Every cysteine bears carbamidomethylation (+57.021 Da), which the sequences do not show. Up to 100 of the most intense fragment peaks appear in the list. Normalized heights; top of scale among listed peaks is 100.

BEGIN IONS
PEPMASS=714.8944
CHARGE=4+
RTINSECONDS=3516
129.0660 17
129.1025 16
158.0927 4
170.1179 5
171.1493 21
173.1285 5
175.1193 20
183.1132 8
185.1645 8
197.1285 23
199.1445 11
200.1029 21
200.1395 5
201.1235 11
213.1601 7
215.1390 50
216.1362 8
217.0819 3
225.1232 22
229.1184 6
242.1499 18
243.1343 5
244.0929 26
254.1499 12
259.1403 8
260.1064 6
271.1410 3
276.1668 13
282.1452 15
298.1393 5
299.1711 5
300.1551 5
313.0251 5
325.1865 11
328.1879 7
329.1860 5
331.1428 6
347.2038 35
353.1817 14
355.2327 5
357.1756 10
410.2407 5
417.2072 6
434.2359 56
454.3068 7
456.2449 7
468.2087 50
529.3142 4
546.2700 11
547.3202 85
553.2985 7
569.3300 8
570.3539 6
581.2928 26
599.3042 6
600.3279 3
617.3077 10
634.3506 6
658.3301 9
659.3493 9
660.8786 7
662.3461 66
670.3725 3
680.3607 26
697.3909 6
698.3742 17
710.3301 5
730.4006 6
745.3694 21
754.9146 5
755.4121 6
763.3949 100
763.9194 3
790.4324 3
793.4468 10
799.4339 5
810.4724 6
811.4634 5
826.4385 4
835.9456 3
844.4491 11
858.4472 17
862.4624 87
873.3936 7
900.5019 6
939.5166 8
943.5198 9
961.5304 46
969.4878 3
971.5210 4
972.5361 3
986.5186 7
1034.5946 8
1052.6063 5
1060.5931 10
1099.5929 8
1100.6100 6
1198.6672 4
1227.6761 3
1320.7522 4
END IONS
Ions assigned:
175.12 y1 +R
276.17 y2 +T
347.20 y3 +A
434.24 y4 +S
547.32 y5 +L
662.35 y6 +D
763.39 y7 +T
862.46 y8 +V
961.53 y9 +V
1060.59 y10 +V
129.07 b2 +AG
763.92 b16++
158.09 y1-NH3
259.14 y2-NH3
417.21 y4-NH3
529.31 y5-H2O
844.45 y8-H2O
943.52 y9-H2O
754.91 b16-H2O++
755.41 b16-NH3++
790.43 b17-H2O++
939.52 b20-H2O++
171.15 internal-VV-CO
173.13 internal-VT-CO
183.11 internal-VT-H2O
185.16 internal-LV-CO
197.13 internal-TL-H2O
199.14 internal-VV
200.10 internal-AQ
200.14 internal-AK
201.12 internal-VT
213.16 internal-LV
215.14 internal-TL
217.08 internal-TD
229.12 internal-DL
271.14 internal-AAQ
299.17 internal-AQV
325.19 internal-GPIG
Peptide call: AGPIGMVTLLVAKAM(+15.99)GAAQVVVTDLSATR
Probability: 0.65
Competing matches: AGPIGM(+15.99)VTLLVAKAMGAAQVVVTDLSATR (0.35)
Protein match: Sorbitol dehydrogenase (SORD, Q00796); Position in protein: 181-209; Species: Homo sapiens; Precursor neutral mass: 2855.548 Da

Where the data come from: The origin of the sample is Homo sapiens. The fragmentation method was HCD.